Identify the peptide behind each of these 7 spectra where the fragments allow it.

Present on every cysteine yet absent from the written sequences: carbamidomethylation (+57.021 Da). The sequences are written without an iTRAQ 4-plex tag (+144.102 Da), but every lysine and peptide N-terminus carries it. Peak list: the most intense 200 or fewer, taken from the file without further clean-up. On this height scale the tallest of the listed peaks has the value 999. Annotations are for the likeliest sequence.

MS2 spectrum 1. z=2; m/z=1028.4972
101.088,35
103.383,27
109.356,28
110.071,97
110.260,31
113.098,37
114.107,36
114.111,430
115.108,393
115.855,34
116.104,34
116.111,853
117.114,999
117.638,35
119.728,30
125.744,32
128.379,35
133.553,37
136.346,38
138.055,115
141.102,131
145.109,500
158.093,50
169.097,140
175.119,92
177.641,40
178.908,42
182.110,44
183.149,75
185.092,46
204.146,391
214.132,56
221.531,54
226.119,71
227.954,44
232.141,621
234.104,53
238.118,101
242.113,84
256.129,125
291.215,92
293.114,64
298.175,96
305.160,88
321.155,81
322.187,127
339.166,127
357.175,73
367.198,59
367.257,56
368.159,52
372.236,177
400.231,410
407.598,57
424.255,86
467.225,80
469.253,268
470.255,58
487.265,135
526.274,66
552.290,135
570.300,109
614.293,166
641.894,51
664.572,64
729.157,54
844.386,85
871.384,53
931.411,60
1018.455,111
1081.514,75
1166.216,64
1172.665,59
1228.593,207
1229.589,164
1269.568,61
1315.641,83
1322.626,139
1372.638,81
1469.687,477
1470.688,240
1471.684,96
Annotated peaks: nothing assigned
Suggested sequence: no confident match

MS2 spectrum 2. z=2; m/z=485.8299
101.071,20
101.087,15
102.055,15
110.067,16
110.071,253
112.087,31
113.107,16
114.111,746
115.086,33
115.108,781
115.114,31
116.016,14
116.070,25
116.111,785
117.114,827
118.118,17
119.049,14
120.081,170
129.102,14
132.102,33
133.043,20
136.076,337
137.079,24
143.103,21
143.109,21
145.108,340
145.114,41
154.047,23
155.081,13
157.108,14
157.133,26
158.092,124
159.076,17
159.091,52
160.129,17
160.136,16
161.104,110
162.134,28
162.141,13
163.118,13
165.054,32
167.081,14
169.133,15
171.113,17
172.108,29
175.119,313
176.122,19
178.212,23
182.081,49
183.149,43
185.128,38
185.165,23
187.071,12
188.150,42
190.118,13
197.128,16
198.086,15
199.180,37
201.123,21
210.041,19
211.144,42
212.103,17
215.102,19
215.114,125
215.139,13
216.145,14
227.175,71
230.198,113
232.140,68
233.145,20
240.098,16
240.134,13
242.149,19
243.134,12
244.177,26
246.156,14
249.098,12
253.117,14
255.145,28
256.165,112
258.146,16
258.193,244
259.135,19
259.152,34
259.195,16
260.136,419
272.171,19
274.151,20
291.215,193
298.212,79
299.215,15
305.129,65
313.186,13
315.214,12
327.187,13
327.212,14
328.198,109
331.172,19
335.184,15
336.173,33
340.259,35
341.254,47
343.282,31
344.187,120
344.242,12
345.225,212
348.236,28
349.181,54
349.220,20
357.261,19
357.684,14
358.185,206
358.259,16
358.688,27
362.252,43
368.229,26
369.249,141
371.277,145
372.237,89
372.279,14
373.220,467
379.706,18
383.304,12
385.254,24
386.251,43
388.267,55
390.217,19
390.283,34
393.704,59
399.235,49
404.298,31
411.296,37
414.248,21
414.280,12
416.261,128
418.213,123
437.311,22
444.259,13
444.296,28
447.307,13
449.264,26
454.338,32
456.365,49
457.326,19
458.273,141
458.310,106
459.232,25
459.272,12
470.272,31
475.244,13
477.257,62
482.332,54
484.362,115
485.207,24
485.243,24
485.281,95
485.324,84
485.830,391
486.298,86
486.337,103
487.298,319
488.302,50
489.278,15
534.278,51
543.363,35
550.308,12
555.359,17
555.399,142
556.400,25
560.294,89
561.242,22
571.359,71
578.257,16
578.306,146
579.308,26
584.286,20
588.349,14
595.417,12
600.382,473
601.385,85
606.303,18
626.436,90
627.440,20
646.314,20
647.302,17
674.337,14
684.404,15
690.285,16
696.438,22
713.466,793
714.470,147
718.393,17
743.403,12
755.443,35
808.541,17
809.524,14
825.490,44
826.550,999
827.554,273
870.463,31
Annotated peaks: 112.087 imm R-NH3 | 114.111 reporter | 115.108 reporter | 115.114 reporter | 116.111 reporter | 117.114 reporter | 118.118 reporter 13C | 145.108 intact tag | 157.108 y1-H2O | 158.092 y1-NH3 | 175.119 y1 | 176.122 y1 13C | 215.114 y2-NH3 | 230.198 a1 | 232.140 y2 | 233.145 y2 13C | 242.149 internal-ALG | 256.165 internal-LAA | 258.193 b1 | 259.195 b1 13C | 298.212 internal-LLA | 299.215 internal-LLA 13C | 313.186 internal-AALG | 327.212 y3-H2O | 328.198 y3-NH3 | 343.282 a2 | 345.225 y3 | 369.249 internal-LLAA | 371.277 b2 | 372.279 b2 13C | 399.235 y4-NH3 | 416.261 y4 | 456.365 a3 | 470.272 y5-NH3 | 485.830 precursor++ | 555.399 b4 | 556.400 b4 13C | 600.382 y6 | 601.385 y6 13C | 626.436 b5 | 627.440 b5 13C | 696.438 y7-NH3 | 713.466 y7 | 714.470 y7 13C
Suggested sequence: LLLAALGR [favoured]

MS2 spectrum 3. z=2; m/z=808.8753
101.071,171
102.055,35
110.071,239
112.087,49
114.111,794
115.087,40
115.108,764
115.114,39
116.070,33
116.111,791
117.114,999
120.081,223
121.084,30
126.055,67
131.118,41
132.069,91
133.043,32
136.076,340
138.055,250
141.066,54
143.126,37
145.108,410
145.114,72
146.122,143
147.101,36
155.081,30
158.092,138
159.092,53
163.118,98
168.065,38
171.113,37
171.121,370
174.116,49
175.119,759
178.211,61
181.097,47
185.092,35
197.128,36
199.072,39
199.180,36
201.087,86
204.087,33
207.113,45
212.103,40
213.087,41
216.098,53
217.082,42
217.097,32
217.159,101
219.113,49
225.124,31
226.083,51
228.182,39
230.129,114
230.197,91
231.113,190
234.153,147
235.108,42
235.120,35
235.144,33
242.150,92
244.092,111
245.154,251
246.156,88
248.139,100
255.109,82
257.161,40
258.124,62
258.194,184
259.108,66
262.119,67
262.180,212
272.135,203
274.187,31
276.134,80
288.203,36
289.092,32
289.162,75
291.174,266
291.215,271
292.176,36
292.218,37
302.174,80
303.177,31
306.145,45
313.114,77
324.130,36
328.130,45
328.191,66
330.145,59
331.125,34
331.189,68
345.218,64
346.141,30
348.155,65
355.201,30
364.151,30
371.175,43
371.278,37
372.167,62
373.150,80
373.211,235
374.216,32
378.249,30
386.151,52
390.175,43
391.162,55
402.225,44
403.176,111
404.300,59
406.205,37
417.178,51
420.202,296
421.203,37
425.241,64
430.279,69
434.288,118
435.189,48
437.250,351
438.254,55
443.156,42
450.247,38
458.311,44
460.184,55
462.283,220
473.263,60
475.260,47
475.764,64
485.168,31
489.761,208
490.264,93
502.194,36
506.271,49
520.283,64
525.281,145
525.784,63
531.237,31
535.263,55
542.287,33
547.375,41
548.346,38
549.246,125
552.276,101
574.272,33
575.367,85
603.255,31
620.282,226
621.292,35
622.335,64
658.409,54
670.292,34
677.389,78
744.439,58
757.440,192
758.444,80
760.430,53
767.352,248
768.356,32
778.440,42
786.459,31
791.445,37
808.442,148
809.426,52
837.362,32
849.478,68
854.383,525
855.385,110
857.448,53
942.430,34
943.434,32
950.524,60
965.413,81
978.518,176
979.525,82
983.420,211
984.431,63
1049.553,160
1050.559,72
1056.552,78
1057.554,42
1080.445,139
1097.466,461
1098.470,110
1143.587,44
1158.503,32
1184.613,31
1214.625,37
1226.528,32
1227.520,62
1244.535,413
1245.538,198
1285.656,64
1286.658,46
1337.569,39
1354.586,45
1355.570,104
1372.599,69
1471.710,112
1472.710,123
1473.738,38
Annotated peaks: nothing assigned
Suggested sequence: unknown

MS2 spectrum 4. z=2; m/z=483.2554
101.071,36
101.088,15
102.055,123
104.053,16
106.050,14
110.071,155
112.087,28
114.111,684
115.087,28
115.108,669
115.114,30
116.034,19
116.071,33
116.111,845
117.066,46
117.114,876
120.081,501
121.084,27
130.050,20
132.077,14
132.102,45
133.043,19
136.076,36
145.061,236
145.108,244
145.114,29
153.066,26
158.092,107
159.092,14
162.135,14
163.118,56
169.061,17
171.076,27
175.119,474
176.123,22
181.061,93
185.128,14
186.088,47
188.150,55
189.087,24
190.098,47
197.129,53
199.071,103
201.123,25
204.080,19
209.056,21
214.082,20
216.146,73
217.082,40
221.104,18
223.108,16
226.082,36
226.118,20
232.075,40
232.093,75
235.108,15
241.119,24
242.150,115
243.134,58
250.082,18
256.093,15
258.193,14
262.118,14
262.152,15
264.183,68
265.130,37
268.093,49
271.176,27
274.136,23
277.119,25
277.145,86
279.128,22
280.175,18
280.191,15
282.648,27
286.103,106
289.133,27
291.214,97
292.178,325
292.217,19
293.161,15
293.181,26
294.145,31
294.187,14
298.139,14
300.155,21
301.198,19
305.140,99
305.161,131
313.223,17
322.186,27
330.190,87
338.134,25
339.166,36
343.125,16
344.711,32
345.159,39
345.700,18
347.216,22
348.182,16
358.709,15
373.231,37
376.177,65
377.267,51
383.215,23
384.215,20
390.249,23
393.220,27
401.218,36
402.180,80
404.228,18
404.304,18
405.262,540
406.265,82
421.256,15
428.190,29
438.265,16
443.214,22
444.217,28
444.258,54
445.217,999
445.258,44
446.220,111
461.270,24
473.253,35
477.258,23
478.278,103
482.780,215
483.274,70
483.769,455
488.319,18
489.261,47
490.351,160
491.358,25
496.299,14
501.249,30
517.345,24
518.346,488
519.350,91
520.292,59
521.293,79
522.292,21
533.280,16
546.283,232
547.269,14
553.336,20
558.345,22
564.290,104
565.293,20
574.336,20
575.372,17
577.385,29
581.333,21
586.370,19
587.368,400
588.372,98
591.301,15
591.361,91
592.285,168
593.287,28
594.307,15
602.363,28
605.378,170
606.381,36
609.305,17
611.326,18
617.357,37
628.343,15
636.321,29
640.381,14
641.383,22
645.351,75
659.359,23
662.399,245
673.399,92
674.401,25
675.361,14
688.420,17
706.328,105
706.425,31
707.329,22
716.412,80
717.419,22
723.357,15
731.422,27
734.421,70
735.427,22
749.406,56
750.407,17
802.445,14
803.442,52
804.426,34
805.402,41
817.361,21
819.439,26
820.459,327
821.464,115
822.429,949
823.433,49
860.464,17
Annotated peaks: nothing assigned
Suggested sequence: no confident match

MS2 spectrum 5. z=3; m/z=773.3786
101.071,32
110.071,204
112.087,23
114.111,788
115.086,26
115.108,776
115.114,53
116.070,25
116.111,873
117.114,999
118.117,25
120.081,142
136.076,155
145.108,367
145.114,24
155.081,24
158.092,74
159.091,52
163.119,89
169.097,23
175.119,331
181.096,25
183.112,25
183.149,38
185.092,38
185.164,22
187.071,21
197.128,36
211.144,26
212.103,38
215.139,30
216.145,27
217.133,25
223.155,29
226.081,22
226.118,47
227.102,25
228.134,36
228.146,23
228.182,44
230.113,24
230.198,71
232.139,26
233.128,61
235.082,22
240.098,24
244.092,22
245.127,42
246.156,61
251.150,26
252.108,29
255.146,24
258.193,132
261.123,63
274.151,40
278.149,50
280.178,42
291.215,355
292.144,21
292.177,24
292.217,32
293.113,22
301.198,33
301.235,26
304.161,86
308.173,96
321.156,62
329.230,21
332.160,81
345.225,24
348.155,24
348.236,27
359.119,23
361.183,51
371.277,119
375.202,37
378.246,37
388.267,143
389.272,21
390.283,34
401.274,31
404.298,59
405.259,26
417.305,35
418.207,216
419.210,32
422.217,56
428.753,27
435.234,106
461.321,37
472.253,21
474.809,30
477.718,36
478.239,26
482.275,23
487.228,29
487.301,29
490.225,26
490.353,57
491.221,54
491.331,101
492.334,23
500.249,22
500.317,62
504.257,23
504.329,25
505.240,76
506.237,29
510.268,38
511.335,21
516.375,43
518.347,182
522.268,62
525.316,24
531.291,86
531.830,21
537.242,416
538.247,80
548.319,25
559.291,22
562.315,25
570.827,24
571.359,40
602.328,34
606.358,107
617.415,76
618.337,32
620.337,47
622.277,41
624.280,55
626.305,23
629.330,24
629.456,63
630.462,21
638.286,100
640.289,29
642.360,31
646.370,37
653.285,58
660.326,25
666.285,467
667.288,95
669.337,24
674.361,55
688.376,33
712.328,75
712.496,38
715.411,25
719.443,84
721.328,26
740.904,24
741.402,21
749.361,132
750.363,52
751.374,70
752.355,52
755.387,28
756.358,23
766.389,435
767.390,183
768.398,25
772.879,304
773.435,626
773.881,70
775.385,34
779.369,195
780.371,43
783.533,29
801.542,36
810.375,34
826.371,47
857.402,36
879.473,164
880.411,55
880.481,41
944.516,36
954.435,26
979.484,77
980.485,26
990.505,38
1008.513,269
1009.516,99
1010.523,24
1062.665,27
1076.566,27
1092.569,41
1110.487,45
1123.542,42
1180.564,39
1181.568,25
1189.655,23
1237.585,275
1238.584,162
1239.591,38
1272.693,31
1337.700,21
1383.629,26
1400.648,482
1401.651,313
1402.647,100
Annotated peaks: nothing assigned
Suggested sequence: not identified

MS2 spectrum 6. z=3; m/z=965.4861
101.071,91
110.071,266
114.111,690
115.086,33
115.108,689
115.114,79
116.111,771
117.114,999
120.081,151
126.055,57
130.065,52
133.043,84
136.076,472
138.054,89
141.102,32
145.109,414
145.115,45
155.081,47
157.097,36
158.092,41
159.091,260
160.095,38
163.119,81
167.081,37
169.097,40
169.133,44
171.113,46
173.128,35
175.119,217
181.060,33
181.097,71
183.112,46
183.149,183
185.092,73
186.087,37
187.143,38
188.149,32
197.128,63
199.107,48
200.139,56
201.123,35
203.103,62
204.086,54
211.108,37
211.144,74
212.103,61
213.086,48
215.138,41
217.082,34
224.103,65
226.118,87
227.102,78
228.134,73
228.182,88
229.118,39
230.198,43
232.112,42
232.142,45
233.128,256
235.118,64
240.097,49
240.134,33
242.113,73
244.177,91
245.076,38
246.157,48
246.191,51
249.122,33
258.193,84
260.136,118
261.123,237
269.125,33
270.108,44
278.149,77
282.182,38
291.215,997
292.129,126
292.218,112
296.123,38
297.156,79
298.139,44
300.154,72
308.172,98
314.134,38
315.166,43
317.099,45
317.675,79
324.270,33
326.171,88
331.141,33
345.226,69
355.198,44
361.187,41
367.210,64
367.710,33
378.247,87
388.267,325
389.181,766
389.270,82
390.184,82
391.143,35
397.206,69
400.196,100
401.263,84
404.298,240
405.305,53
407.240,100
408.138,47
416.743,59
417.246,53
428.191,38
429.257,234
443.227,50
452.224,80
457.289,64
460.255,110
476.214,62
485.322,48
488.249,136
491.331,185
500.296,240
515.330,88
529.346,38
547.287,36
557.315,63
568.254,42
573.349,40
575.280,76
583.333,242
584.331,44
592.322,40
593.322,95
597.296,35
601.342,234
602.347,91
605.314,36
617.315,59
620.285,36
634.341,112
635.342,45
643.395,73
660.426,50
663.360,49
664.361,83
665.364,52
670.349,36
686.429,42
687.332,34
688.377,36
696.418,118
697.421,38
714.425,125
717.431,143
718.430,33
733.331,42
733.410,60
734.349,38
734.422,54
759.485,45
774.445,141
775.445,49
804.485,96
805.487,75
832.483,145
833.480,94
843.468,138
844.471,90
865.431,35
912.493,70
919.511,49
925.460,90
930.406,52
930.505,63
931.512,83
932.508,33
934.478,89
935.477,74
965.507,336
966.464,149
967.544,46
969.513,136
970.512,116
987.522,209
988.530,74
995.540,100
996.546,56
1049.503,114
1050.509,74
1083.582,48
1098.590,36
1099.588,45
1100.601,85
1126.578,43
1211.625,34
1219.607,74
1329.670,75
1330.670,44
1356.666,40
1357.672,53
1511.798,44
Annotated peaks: nothing assigned
Suggested sequence: not identified

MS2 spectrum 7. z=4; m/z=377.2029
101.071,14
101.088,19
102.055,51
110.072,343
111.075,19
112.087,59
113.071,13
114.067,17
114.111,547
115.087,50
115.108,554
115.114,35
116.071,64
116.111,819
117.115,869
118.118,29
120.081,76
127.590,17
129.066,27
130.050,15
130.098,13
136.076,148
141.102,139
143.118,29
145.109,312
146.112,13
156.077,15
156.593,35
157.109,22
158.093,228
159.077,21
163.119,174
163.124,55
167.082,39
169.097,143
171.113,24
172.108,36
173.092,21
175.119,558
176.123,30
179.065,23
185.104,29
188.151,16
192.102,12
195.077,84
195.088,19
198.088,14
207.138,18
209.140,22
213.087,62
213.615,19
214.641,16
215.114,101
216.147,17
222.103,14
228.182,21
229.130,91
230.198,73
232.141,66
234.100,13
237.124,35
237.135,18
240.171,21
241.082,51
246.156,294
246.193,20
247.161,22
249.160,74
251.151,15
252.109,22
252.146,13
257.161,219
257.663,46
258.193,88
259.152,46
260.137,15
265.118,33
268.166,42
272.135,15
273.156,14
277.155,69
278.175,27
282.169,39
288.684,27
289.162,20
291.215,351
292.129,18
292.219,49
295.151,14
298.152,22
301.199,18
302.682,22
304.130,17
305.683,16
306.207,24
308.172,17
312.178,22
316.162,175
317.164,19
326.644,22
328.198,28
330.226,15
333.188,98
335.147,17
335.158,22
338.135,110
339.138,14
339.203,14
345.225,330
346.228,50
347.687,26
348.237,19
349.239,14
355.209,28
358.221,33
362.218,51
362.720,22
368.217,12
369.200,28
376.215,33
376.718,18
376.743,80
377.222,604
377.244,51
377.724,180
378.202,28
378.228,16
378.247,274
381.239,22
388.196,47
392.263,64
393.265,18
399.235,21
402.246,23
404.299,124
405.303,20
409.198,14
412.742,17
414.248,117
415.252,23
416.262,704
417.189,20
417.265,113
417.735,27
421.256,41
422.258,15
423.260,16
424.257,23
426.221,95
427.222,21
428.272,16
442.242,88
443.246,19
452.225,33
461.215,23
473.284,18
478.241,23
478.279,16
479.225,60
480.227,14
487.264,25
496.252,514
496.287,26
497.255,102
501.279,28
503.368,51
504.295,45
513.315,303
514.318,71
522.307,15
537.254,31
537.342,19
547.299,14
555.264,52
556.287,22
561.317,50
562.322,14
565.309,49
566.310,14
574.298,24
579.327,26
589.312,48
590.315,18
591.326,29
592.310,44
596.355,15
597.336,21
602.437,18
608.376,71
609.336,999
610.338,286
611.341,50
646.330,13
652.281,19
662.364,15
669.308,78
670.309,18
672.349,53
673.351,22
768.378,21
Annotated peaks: nothing assigned
Suggested sequence: unidentified

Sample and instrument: Taxon: Mus musculus. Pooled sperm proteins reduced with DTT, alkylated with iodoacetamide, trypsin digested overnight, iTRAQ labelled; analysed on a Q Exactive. Recorded for this sample: material: sperm; itraq mix: Cmtm4 knockout and wild type. Digestion was done with trypsin. Note that the instrument was Q Exactive.